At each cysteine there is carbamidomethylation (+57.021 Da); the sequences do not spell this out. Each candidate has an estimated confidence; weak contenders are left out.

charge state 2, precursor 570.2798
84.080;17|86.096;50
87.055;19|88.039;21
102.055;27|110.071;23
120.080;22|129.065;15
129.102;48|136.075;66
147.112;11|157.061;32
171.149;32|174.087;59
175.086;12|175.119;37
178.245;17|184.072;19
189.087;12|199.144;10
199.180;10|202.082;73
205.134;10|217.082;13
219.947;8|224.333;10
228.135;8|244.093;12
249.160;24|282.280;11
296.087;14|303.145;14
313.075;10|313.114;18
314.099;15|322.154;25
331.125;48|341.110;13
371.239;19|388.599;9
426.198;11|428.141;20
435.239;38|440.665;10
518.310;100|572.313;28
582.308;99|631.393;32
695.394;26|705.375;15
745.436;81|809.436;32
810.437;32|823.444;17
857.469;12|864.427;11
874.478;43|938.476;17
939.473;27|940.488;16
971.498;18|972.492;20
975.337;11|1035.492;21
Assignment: NSENIFLM[Oxidation]R [99%]
Mods: oxidation on M8 | Molecular formula: C48H78N14O16S | Error: +0.8 ppm | Explained intensity: 58% | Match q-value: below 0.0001
Fragment annotation: 86.096: imm. L/I | 87.055: a1 | 102.055: imm. E | 120.080: imm. F | 174.087: a2 | 175.119: y1 | 184.072: b2-H2O | 202.082: b2 | 313.114: b3-H2O | 314.099: b3-NH3 | 322.154: y2 | 331.125: b3 | 371.239: y3-CH4SO | 428.141: b4-NH3 | 435.239: y3 | 518.310: y4-CH4SO | 582.308: y4 | 631.393: y5-CH4SO | 695.394: y5 | 745.436: y6-CH4SO | 809.436: y6 | 810.437: y6 isotope | 874.478: y7-CH4SO | 938.476: y7

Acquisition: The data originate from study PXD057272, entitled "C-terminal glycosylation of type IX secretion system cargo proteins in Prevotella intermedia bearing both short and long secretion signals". The biological source of the sample is Prevotella intermedia ATCC 25611 = DSM 20706. The enzyme used for digestion was trypsin. Recorded on Orbitrap Fusion Lumos.